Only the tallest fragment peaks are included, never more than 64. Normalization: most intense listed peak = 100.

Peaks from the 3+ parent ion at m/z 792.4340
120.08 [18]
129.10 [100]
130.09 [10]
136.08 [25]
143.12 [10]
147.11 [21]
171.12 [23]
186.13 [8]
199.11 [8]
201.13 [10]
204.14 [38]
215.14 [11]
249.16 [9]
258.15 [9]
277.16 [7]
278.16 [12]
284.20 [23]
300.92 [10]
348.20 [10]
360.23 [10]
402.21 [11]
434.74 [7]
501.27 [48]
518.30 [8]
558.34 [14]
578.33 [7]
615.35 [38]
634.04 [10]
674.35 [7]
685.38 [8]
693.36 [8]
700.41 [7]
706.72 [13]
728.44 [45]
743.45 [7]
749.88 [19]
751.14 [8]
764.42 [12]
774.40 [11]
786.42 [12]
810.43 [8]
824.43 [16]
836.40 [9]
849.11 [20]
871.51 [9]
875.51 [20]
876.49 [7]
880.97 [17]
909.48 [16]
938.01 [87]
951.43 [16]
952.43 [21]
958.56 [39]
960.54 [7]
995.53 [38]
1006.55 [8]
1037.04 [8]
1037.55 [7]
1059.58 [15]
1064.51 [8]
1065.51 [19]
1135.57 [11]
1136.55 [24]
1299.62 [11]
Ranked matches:
1. SGLKDPNRPIGSFMFLGPTGVGK: 0.99
Monoisotopic mass: 2374.2467 Da; Bonds covered: 13 of 22; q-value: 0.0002; Stretches of unproven order: S1-L3, P6-R8, P9-F13, P18-T19
Identified fragments: 120.08 [imm F], 129.10 [y1-H2O], 130.09 [y1-NH3], 147.11 [y1], 186.13 [y2-H2O], 204.14 [y2], 258.15 [b3], 360.23 [y4], 434.74 [b8^2+], 501.27 [b5], 558.34 [y6], 615.35 [y7], 685.38 [b13^2+], 706.72 [y20^3+], 728.44 [y8], 786.42 [precursor-H2O^3+], 824.43 [b15^2+], 875.51 [y9], 880.97 [b16^2+], 909.48 [b17^2+], 938.01 [y18^2+], 995.53 [y19^2+], 1006.55 [y10], 1037.04 [b20^2+], 1059.58 [y20^2+]

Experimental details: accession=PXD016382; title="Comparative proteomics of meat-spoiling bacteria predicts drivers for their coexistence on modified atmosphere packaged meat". Sample details: material: bacterial cells; medium: meat simulation medium; time: exponential growth phase. For digestion, trypsin was used. Fragmentation by HCD; spectra measured on Q Exactive HF-X.